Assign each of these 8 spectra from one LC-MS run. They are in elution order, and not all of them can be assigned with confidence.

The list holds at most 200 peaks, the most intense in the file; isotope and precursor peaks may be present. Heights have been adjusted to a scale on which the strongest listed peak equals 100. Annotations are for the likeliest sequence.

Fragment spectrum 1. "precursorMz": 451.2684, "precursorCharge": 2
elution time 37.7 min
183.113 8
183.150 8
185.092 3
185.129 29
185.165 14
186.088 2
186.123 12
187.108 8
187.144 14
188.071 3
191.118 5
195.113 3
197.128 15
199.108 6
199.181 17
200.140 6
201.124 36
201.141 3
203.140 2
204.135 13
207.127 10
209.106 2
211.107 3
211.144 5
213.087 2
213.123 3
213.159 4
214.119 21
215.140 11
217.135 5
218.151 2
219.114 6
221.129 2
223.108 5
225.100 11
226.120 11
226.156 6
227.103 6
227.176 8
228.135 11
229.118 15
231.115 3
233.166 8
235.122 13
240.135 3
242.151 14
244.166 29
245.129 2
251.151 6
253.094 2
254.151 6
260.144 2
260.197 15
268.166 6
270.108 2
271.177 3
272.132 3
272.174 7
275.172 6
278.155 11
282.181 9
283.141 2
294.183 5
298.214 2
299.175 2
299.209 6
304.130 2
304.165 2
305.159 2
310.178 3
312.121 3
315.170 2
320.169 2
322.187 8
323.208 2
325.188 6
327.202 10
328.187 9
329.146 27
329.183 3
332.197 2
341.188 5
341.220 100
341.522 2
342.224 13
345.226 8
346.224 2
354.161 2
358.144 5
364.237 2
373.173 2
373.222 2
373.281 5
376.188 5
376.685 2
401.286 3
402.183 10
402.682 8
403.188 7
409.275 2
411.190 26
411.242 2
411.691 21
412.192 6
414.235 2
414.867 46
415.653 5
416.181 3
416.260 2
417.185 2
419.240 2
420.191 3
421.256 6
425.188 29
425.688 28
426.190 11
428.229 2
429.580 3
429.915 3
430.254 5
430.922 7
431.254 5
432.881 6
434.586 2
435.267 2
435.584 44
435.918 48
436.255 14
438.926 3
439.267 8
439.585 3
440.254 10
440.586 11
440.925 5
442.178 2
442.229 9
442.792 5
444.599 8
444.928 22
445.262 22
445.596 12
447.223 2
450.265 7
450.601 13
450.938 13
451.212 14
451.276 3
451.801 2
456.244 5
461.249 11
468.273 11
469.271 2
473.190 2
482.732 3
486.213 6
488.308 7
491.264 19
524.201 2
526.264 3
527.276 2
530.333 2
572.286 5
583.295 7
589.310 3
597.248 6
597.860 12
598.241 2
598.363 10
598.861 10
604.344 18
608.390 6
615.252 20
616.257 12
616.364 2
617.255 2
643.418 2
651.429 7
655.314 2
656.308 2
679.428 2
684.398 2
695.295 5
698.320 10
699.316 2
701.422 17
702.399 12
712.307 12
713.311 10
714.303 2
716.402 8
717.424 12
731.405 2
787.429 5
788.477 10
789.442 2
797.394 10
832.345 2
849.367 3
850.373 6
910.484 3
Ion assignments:
260.197 y2 +LK
373.281 y3 +I
488.308 y4 +D
701.422 y6 +NV
201.124 b2 +SL
315.170 b3 +N
414.235 b4 +V
684.398 y6-NH3
183.113 b2-H2O
First choice: SLNVDILK
Match probability: 40%

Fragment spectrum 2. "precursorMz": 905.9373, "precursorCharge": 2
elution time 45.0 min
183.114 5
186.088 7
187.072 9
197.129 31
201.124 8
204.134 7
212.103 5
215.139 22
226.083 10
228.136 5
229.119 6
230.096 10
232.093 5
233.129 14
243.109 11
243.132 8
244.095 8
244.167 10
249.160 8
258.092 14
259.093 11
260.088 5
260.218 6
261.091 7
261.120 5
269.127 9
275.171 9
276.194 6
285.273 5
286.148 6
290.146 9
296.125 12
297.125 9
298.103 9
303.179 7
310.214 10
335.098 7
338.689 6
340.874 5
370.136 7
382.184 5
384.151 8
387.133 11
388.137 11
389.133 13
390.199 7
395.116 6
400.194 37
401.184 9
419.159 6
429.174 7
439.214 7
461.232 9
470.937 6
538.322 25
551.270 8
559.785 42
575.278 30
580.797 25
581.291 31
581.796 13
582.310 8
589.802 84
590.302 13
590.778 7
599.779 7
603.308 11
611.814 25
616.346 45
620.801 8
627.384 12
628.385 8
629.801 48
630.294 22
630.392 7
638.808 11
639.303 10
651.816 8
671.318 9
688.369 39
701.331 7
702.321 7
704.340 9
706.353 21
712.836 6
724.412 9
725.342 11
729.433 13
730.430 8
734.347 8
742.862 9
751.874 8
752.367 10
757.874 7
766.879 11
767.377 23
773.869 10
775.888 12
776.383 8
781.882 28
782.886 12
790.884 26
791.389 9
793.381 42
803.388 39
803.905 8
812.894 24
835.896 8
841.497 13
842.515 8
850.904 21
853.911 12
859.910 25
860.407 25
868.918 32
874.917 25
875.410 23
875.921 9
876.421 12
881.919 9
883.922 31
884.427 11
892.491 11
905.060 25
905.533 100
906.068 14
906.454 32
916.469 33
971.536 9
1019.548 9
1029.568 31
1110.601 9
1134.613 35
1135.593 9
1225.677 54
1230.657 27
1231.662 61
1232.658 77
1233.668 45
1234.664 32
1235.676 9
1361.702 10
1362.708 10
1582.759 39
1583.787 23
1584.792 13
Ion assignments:
204.134 y2 +GK
706.353 y6
793.381 y7 +S
589.802 y11 2+
243.132 b2 +EL
390.199 b3 +F
461.232 b4 +A
575.278 y5-NH3
580.797 y11-H2O 2+
581.291 y11-NH3 2+
702.321 y14-H2O 2+
215.139 a2
581.796 y11-NH3 2+ M+1
590.302 y11 2+ M+1
First choice: ELFADGNATVSNEMKGK
Match probability: 25%

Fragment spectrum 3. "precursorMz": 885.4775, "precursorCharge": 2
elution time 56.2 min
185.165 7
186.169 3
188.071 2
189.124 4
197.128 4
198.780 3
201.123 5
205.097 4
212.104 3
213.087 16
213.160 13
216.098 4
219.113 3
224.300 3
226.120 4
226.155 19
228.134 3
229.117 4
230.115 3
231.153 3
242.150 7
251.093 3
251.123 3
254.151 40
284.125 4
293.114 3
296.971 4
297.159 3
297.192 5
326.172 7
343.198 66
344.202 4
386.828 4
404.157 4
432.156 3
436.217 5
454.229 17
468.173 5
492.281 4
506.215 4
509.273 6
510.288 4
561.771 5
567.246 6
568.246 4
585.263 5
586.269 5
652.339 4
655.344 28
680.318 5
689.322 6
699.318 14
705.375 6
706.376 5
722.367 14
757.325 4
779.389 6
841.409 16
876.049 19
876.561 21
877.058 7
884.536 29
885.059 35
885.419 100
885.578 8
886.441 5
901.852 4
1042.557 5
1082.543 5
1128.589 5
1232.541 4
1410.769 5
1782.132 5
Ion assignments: -
First choice: none found

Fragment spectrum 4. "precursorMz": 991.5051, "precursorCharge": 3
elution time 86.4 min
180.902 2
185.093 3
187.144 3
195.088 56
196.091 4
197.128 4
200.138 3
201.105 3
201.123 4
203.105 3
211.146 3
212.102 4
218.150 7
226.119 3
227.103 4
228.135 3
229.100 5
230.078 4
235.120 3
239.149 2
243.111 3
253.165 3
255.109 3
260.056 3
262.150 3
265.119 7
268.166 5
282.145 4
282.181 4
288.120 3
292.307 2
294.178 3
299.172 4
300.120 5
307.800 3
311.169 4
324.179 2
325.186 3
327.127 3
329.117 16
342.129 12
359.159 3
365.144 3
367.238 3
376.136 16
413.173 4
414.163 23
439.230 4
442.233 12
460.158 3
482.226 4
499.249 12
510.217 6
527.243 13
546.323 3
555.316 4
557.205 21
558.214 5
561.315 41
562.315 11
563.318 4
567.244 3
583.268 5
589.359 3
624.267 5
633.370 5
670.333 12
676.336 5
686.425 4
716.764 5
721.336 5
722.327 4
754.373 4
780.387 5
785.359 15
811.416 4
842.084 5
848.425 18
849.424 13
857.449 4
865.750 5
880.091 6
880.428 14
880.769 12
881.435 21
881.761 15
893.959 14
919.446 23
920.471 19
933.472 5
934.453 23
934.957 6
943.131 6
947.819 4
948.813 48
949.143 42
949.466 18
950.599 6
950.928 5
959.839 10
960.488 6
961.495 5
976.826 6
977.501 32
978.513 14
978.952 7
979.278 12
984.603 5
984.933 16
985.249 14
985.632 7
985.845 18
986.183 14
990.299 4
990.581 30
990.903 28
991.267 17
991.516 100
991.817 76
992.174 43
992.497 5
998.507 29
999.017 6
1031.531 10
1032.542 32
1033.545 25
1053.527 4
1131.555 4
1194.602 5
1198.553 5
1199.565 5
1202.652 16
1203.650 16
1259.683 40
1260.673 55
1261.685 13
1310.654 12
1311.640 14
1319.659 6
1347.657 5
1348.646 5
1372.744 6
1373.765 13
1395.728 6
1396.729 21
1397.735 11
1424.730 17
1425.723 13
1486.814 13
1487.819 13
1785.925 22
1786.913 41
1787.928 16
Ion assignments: -
First choice: unidentified

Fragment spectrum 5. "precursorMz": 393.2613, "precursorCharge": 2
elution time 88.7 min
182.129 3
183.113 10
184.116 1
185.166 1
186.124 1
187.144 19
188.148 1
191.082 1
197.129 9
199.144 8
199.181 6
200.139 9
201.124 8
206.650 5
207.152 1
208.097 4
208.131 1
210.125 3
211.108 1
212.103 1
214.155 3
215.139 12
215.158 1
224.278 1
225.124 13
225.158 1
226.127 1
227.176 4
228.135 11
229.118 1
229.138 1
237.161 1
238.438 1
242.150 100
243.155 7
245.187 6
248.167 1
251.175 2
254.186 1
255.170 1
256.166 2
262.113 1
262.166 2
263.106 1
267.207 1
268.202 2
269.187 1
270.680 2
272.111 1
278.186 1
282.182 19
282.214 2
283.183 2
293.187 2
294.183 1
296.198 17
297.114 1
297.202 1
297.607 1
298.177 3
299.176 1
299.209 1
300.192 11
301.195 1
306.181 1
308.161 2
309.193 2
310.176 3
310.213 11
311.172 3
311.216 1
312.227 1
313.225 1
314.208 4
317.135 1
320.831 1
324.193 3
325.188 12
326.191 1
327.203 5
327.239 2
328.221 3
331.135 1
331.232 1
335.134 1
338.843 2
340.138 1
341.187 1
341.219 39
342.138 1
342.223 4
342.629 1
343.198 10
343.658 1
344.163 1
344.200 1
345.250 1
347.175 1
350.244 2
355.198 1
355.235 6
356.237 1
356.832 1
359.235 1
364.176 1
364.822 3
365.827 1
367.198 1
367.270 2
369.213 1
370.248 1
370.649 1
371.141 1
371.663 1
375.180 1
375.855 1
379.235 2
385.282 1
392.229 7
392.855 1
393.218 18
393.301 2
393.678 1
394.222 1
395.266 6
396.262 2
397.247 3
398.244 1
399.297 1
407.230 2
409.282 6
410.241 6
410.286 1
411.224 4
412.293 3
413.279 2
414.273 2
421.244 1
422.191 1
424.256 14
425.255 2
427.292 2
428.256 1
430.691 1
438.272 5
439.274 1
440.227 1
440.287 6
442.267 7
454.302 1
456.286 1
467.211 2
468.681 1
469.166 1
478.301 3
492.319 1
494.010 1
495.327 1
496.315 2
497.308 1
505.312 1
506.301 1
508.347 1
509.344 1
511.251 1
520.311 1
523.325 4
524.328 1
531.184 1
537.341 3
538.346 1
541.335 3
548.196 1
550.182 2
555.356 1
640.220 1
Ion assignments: -
First choice: no peptide assigned

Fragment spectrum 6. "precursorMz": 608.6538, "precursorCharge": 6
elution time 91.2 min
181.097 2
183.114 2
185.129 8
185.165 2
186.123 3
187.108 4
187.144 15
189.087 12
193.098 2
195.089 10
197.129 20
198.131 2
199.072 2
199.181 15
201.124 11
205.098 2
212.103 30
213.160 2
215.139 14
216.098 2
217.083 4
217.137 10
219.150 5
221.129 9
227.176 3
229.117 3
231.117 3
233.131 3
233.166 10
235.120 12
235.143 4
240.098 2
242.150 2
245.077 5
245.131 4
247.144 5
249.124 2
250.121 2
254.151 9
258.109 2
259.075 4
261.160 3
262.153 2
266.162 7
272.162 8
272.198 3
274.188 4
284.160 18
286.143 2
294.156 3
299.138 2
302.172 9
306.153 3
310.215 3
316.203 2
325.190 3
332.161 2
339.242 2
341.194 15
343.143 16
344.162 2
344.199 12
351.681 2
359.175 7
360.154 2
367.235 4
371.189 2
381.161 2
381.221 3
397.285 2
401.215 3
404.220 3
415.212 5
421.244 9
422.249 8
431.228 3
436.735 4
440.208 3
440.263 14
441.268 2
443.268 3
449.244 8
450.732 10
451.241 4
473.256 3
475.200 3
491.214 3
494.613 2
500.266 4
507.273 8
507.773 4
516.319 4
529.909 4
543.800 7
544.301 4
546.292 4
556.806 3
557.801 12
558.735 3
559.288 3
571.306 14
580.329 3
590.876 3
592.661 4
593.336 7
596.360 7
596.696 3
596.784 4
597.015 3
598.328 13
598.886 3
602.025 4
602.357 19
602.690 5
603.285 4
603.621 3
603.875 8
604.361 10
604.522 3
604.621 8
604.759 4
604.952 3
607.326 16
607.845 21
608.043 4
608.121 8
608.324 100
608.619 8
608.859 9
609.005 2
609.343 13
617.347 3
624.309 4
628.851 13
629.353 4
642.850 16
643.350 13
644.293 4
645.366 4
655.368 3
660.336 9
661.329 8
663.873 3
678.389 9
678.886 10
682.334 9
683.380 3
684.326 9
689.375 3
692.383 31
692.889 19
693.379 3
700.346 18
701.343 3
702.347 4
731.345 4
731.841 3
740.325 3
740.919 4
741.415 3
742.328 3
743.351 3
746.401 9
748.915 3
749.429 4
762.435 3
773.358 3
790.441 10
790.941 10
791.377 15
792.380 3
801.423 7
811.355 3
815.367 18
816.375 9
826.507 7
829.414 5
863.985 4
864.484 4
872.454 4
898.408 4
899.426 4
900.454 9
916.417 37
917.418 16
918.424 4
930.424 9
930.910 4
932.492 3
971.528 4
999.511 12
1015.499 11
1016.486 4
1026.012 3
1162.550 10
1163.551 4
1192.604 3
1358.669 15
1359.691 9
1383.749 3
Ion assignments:
341.194 y3 +GHK
440.263 y4 +V
571.306 y5 +M
700.346 y6 +E
815.367 y7 +D
624.309 y11 2+
189.087 b2 +ST
302.172 b3 +I
449.244 b4 +F
546.292 b5 +P
660.336 b6 +N
266.162 y2-H2O
422.249 y4-H2O
682.334 y6-H2O
284.160 b3-H2O
431.228 b4-H2O
421.244 a4
441.268 y4 M+1
701.343 y6 M+1
816.375 y7 M+1
First choice: STIFPNM[Oxidation]IGLTIAVHNGRQHVPVFVSDEMVGHK
Match probability: 55%
Not ruled out: STIFPNMIGLTIAVH[Oxidation]NGRQHVPVFVSDEMVGHK [15%]; STIFPNMIGLTIAVHNGRQH[Oxidation]VPVFVSDEMVGHK [15%]; STIFPNMIGLTIAVHNGRQHVP[Oxidation]VFVSDEMVGHK [5%]

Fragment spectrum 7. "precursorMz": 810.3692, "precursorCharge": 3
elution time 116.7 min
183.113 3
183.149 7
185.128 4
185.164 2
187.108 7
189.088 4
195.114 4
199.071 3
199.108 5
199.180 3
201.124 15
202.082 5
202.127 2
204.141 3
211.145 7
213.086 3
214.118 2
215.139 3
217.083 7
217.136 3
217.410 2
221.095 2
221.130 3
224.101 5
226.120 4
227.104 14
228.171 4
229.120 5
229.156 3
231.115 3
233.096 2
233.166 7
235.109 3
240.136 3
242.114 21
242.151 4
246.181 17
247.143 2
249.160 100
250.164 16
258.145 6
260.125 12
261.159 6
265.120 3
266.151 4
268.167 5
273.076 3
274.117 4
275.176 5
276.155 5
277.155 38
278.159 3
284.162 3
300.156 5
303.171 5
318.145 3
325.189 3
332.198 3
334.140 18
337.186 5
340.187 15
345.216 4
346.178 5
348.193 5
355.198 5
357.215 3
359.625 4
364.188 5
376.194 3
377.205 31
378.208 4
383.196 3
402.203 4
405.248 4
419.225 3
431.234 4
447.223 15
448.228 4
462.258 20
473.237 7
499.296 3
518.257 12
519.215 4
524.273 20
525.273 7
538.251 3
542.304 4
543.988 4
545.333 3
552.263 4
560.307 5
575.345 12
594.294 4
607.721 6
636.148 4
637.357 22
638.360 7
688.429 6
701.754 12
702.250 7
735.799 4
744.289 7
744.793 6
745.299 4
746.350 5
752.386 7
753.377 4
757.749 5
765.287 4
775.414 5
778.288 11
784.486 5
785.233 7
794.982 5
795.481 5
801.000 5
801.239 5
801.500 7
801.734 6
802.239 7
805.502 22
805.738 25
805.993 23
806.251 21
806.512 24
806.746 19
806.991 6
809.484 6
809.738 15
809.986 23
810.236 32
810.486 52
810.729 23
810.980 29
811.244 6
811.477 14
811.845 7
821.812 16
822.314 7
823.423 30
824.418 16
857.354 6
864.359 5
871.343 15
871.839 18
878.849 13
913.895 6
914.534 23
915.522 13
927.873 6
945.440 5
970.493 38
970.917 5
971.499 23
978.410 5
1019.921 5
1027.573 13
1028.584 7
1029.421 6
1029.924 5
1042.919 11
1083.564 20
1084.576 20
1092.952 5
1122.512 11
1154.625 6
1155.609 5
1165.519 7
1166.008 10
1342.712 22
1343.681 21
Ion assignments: -
First choice: unidentified
Seems to contain ions of: YLSTALFADLFTEK/2 at m/z 809.92, with y2 276.155, b2 277.155, b3 364.188, y3 377.205, y4 524.273, y5 637.357, y6 752.386, y7 823.423, y8 970.493, b12 1343.681

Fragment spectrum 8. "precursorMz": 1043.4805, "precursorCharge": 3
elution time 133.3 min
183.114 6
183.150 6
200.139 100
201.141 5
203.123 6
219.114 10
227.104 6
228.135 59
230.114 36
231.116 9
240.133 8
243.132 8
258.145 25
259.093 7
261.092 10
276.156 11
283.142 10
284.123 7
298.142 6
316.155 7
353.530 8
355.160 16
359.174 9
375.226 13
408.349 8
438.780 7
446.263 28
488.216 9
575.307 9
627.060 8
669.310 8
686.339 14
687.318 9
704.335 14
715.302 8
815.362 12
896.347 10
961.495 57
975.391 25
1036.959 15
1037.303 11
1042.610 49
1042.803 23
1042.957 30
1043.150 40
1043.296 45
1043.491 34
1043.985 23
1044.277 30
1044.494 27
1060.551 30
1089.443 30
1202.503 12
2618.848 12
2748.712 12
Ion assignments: -
First choice: unidentified

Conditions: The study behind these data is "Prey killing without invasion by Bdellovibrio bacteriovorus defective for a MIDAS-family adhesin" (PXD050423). Proteomics of empty E. coli prey bdelloplasts left after predation by a Bdellovibrio bacteriovorus mutant lacking the MIDAS adhesin gene bd0875. The aim was to show that predator proteins secreted during failed invasion remain in the dead prey. A single enriched sample was analysed. Recorded for this sample: organism: Escherichia coli prey with Bdellovibrio bacteriovorus predator; strain: B. bacteriovorus HD100 Δbd0875 on E. coli S17-1; material: empty bdelloplasts enriched by Percoll gradient; genotype: predator deletion of bd0875 (MIDAS adhesin). The protease here was trypsin. Recorded with HCD fragmentation (instrument: Q Exactive).